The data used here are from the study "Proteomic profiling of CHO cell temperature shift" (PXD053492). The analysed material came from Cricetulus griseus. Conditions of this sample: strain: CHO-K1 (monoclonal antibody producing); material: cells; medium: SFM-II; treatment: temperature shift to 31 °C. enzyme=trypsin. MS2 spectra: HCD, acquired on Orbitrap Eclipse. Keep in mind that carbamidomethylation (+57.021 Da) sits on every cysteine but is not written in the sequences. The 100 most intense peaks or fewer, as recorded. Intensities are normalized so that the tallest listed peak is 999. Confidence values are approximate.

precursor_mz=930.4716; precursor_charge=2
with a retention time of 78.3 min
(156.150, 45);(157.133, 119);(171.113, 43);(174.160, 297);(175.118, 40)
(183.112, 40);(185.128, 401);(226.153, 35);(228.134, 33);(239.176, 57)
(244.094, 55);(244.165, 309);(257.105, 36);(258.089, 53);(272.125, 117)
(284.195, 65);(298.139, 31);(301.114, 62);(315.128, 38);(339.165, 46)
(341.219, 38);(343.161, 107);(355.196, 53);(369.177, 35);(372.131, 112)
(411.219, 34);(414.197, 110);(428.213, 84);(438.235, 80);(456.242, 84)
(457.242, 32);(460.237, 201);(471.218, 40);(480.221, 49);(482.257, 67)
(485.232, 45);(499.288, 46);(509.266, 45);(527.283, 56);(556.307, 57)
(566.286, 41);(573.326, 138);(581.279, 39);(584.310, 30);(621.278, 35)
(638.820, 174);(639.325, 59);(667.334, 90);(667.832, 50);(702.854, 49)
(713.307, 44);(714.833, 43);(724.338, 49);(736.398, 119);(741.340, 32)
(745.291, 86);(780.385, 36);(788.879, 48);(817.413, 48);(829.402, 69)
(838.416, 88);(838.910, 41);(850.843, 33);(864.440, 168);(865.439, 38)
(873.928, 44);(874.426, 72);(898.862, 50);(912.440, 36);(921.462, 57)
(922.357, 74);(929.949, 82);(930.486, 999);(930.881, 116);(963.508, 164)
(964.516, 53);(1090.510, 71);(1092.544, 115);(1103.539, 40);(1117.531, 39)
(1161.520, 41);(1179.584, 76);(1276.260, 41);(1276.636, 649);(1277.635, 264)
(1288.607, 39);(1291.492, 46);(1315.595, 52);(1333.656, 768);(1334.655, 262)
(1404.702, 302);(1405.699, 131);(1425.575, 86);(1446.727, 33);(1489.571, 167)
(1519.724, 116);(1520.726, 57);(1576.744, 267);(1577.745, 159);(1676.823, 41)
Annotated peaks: 157.133 is a2 | 171.113 is int AV | 185.128 is b2 | 226.153 is y2-H2O | 228.134 is int VQ | 244.094 is int GDA | 244.165 is y2 | 272.125 is int VGD | 284.195 is b3 | 301.114 is int GDAG | 341.219 is b4 | 343.161 is int AVGD | 355.196 is y3-H2O | 438.235 is b5-H2O | 456.242 is b5 | 457.242 is b5 M+1 | 460.237 is y4 | 499.288 is a6 | 509.266 is b6-H2O | 527.283 is b6 | 556.307 is y5-NH3 | 566.286 is b7-H2O | 573.326 is y5 | 581.279 is y10-H2O^2 | 584.310 is b7 | 638.820 is y11^2 | 639.325 is y11^2 M+1 | 667.334 is y12^2 | 667.832 is y12^2 M+1 | 702.854 is y13^2 | 736.398 is y6 | 788.879 is y15^2 | 829.402 is y16-H2O^2 | 838.416 is y16^2 | 864.440 is y7 | 865.439 is y7 M+1 | 873.928 is y17^2 | 874.426 is y17^2 M+1 | 921.462 is prec-H2O^2 | 963.508 is y8 | 964.516 is y8 M+1 | 1092.544 is y9 | 1179.584 is y10 | 1276.636 is y11 | 1277.635 is y11 M+1 | 1333.656 is y12 | 1334.655 is y12 M+1 | 1404.702 is y13 | 1405.699 is y13 M+1 | 1519.724 is y14 | 1520.726 is y14 M+1 | 1576.744 is y15 | 1577.745 is y15 M+1
Top candidate: IAVGDAGPSEVQYISEPK, 0.99
PTMs: none
Formula: C82H130N20O29
Precursor error: -1.4 ppm
Backbone bonds with an ion: 15 of 17
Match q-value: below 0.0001
Precursor neutral mass: 1858.929 Da
Order taken from the database: S15-E16, P17-K18